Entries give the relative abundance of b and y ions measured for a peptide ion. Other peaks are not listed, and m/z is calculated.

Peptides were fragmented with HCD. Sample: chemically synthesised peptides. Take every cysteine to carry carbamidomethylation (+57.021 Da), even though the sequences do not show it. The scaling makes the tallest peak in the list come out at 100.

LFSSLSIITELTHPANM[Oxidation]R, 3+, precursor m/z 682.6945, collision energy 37
175.119; 10 "y1"
261.160; 62 "b2"
302.647; 7 "y5²⁺"
322.154; 6 "y2"
348.192; 11 "b3"
371.177; 10 "y6²⁺"
435.224; 9 "b4"
478.243; 6 "y8²⁺"
542.764; 8 "y9²⁺"
593.288; 14 "y10²⁺"
604.287; 100 "y5"
649.830; 15 "y11²⁺"
706.372; 6 "y12²⁺"
741.346; 35 "y6"
749.888; 10 "y13²⁺"
806.430; 7 "y14²⁺"
842.394; 32 "y7"
893.462; 8 "y16²⁺"
955.478; 24 "y8"
1084.520; 13 "y9"
1185.568; 35 "y10"
1298.652; 23 "y11"

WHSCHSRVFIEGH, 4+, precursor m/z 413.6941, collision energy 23
156.077; 22 "y1"
213.098; 13 "y2"
324.146; 6 "b2"
342.141; 11 "y3"
350.828; 3 "b8³⁺"
354.637; 6 "b5²⁺"
361.189; 9 "y9³⁺"
399.851; 7 "b9³⁺"
414.533; 7 "y10³⁺"
443.544; 24 "y11³⁺"
455.225; 8 "y4"
472.751; 33 "y8²⁺"
489.230; 100 "y12³⁺"
499.567; 3 "b12³⁺"
525.738; 4 "b8²⁺"
541.281; 21 "y9²⁺"
599.272; 8 "b9²⁺"
655.814; 8 "b10²⁺"
664.812; 8 "y11²⁺"

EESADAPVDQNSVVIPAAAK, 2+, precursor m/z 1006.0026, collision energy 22
147.113; 2 "y1"
218.150; 5 "y2"
259.092; 2 "b2"
289.187; 5 "y3"
346.124; 1 "b3"
360.224; 2 "y4"
417.162; 2 "b4"
457.277; 100 "y5"
532.189; 6 "b5"
570.361; 20 "y6"
603.226; 23 "b6"
669.429; 12 "y7"
700.278; 1 "b7"
704.893; 30 "y14²⁺"
740.412; 12 "y15²⁺"
768.498; 2 "y8"
797.925; 1 "y16²⁺"
799.347; 5 "b8"
833.444; 3 "y17²⁺"
855.530; 4 "y9"
876.960; 5 "y18²⁺"
914.374; 4 "b9"
969.573; 6 "y10"
1042.432; 2 "b10"
1097.631; 4 "y11"
1156.475; 2 "b11"
1212.658; 12 "y12"
1243.507; 2 "b12"
1311.727; 3 "y13"
1342.576; 4 "b13"
1408.779; 54 "y14"
1441.644; 6 "b14"
1479.817; 7 "y15"
1554.728; 22 "b15"
1594.844; 3 "y16"
1722.818; 1 "b17"

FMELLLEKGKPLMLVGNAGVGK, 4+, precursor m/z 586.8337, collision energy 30
147.113; 15 "y1"
204.134; 18 "y2"
279.116; 23 "b2"
351.201; 6 "y8²⁺"
360.224; 13 "y4"
408.159; 18 "b3"
431.261; 6 "y5"
521.243; 12 "b4"
545.304; 12 "y6"
578.331; 20 "y12²⁺"
602.326; 100 "y7"
634.327; 13 "b5"
646.392; 9 "y19³⁺"
670.890; 9 "y14²⁺"
689.406; 61 "y20³⁺"
701.394; 51 "y8"
733.086; 36 "y21³⁺"
733.407; 53 "b21³⁺"
734.937; 16 "y15²⁺"
799.458; 18 "y16²⁺"
814.478; 26 "y9"
856.000; 9 "y17²⁺"
912.542; 10 "y18²⁺"
945.519; 9 "y10"

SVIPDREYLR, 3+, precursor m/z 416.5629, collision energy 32
175.119; 27 "y1"
187.108; 20 "b2"
288.203; 2 "y2"
300.192; 1 "b3"
368.709; 25 "y5²⁺"
426.222; 6 "y6²⁺"
451.266; 5 "y3"
474.749; 100 "y7²⁺"
531.291; 76 "y8²⁺"
580.309; 6 "y4"
580.825; 4 "y9²⁺"
948.490; 1 "y7"

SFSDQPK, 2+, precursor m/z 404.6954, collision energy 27
147.113; 8 "y1"
235.108; 15 "b2"
244.166; 34 "y2"
322.140; 1 "b3"
361.179; 3 "y6²⁺"
372.224; 5 "y3"
487.251; 7 "y4"
574.283; 100 "y5"
721.352; 6 "y6"

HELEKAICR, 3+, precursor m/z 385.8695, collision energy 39
175.119; 57 "y1"
224.620; 1 "y3²⁺"
267.109; 100 "b2"
319.169; 2 "b5²⁺"
324.187; 5 "y5²⁺"
335.150; 71 "y2"
354.687; 6 "b6²⁺"
380.193; 28 "b3"
448.234; 76 "y3"
509.235; 18 "b4"
519.271; 99 "y4"
637.330; 3 "b5"
647.366; 15 "y5"
776.408; 8 "y6"

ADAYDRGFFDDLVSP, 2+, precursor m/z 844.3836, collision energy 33
116.071; 61 "y1"
187.071; 6 "b2"
203.103; 100 "y2"
258.108; 6 "b3"
302.171; 1 "y3"
375.164; 1 "b7²⁺"
421.172; 1 "b4"
448.698; 1 "b8²⁺"
522.233; 2 "b9²⁺"
536.199; 1 "b5"
579.746; 2 "b10²⁺"
637.260; 17 "b11²⁺"
692.300; 4 "b6"
693.802; 3 "b12²⁺"
743.336; 1 "b13²⁺"
749.321; 2 "b7"
786.852; 1 "b14²⁺"
896.390; 8 "b8"
1043.458; 5 "b9"
1158.485; 12 "b10"
1273.512; 62 "b11"
1386.596; 32 "b12"
1485.664; 24 "b13"
1572.697; 5 "b14"

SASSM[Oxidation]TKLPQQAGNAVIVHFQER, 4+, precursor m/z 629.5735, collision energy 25
159.076; 72 "b2"
175.119; 9 "y1"
246.108; 21 "b3"
333.140; 4 "b4"
358.677; 12 "y5²⁺"
408.212; 8 "y6²⁺"
411.705; 4 "b8²⁺"
432.220; 5 "y3"
460.231; 3 "b9²⁺"
464.754; 12 "y7²⁺"
490.260; 5 "y13³⁺"
514.288; 12 "y8²⁺"
524.261; 10 "b10²⁺"
549.806; 6 "y9²⁺"
565.297; 87 "y15³⁺"
579.289; 23 "y4"
588.290; 11 "b11²⁺"
602.992; 7 "y16³⁺"
606.828; 12 "y10²⁺"
623.808; 12 "b12²⁺"
635.339; 82 "y11²⁺"
645.690; 19 "y17³⁺"
652.319; 5 "b13²⁺"
670.857; 77 "y12²⁺"
679.373; 45 "y18³⁺"
709.319; 7 "b7"
709.341; 7 "b14²⁺"
716.347; 33 "y5"
728.385; 54 "y19³⁺"
734.886; 48 "y13²⁺"
757.395; 60 "y20³⁺"
781.058; 20 "b22³⁺"
786.406; 100 "y21³⁺"
798.916; 9 "y14²⁺"
815.416; 23 "y6"
822.403; 33 "b8"
847.442; 25 "y15²⁺"
928.500; 19 "y7"

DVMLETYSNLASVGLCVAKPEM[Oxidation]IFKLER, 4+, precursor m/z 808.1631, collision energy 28
175.119; 14 "y1"
215.103; 97 "b2"
346.143; 100 "b3"
417.246; 3 "y3"
459.227; 24 "b4"
588.270; 12 "b5"
589.816; 10 "y9²⁺"
602.992; 8 "y15³⁺"
653.863; 10 "y10²⁺"
688.704; 6 "y18³⁺"
689.382; 20 "y11²⁺"
726.399; 6 "y19³⁺"
738.916; 7 "y12²⁺"
793.424; 8 "y21³⁺"
818.931; 29 "y13²⁺"
847.778; 4 "y22³⁺"
875.473; 11 "y14²⁺"
881.461; 8 "y23³⁺"
903.984; 88 "y15²⁺"
953.518; 31 "y16²⁺"
997.034; 74 "y17²⁺"
1032.553; 97 "y18²⁺"
1089.095; 22 "y19²⁺"
1146.116; 18 "y20²⁺"
1178.624; 29 "y9"
1189.632; 37 "y21²⁺"
1271.164; 7 "y22²⁺"
1306.719; 4 "y10"
1321.688; 6 "y23²⁺"
1377.756; 10 "y11"

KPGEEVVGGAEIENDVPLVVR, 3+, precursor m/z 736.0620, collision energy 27
175.119; 6 "y1"
226.155; 1 "b2"
274.187; 9 "y2"
292.200; 16 "y5²⁺"
373.256; 5 "y3"
462.743; 4 "b10²⁺"
486.340; 3 "y4"
527.264; 22 "b11²⁺"
541.262; 3 "b5"
577.332; 5 "y10²⁺"
583.393; 100 "y5"
583.806; 8 "b12²⁺"
640.330; 8 "b6"
648.328; 8 "b13²⁺"
682.461; 25 "y6"
705.349; 3 "b14²⁺"
739.398; 15 "b7"
762.862; 22 "b15²⁺"
796.420; 6 "b8"
797.488; 18 "y7"
812.397; 5 "b16²⁺"
853.441; 7 "b9"
911.531; 37 "y8"
917.465; 2 "b18²⁺"
924.479; 17 "b10"
1016.534; 3 "b20²⁺"
1040.573; 31 "y9"
1053.521; 56 "b11"
1153.658; 6 "y10"
1166.605; 14 "b12"
1295.648; 4 "b13"
1524.718; 3 "b15"
1623.786; 3 "b16"

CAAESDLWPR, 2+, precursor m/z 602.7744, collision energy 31
175.119; 11 "y1"
232.075; 48 "b2"
272.172; 36 "y2"
303.112; 49 "b3"
432.155; 4 "b4"
458.251; 18 "y3"
571.335; 33 "y4"
634.214; 2 "b6"
686.362; 13 "y5"
773.394; 53 "y6"
902.437; 50 "y7"
973.474; 100 "y8"
1044.511; 17 "y9"

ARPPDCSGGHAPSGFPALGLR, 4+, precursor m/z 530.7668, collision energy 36
175.119; 30 "y1"
228.146; 16 "b2"
288.203; 6 "y2"
313.703; 75 "y6²⁺"
325.198; 3 "b3"
345.224; 46 "y3"
449.695; 3 "b9²⁺"
458.309; 88 "y4"
518.225; 94 "b10²⁺"
529.346; 100 "y5"
531.241; 9 "b16³⁺"
537.278; 17 "b5"
553.743; 85 "b11²⁺"
602.270; 6 "b12²⁺"
626.398; 97 "y6"
645.786; 12 "b13²⁺"
674.297; 36 "b14²⁺"
747.831; 17 "b15²⁺"
841.362; 4 "b8"
898.384; 23 "b9"
1014.573; 4 "y10"
1035.443; 19 "b10"
1106.480; 37 "b11"